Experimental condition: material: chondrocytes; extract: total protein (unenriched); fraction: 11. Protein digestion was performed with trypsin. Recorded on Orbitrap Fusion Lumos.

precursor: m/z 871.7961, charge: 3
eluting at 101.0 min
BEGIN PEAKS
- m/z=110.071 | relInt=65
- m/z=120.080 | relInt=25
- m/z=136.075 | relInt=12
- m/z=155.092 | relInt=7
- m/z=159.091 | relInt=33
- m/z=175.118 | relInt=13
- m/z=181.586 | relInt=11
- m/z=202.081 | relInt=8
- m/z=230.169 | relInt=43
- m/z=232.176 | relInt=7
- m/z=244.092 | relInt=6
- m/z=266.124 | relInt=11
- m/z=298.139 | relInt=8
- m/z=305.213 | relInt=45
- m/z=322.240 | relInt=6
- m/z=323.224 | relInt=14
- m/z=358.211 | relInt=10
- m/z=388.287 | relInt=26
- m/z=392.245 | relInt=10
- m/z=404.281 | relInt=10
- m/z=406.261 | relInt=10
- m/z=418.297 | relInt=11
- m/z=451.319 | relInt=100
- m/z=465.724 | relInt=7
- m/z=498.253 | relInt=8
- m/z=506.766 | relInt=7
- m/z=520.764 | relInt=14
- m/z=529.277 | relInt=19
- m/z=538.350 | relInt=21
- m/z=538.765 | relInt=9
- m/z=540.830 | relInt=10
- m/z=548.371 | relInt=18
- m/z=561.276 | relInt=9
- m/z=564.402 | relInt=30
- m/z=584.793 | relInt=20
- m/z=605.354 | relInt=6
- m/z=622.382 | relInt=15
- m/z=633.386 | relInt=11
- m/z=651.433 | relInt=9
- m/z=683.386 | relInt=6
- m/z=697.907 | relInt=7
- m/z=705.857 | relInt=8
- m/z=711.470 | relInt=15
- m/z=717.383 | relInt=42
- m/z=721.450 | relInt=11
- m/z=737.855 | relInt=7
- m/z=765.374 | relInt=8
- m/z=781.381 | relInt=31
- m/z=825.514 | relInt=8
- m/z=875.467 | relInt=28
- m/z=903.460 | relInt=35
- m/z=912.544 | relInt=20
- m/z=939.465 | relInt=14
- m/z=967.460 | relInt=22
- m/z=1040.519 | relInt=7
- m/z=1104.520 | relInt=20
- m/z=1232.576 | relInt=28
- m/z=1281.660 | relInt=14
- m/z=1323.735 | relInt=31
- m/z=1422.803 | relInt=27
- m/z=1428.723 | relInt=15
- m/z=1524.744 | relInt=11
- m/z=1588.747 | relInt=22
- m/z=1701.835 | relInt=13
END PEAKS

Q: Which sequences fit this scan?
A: (+304.21)-SM(+15.99)QNWHQLENLSNFIK(+304.21)
Estimated confidence: near certain

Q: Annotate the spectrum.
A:
immonium H	110.071
immonium F	120.080
immonium W	159.091
intact tag	305.213
b1	392.245
y1	451.319
y2	564.402
y3	711.470
b4-CH4SO	717.383
b9++	737.855
b4	781.381
y4	825.514
b5-CH4SO	903.460
y5	912.544
a5	939.465
b5	967.460
b6-CH4SO	1040.519
b6	1104.520
b7	1232.576
b8-CH4SO	1281.660
b10-CH4SO	1524.744
b10	1588.747
b11	1701.835
Likely co-fragmented peptide: (+304.21)-VK(+304.21)EDENVPFLLVGNK(+304.21) [z=3] - y3 622.382, y4 721.450, b6 1323.735, b7 1422.803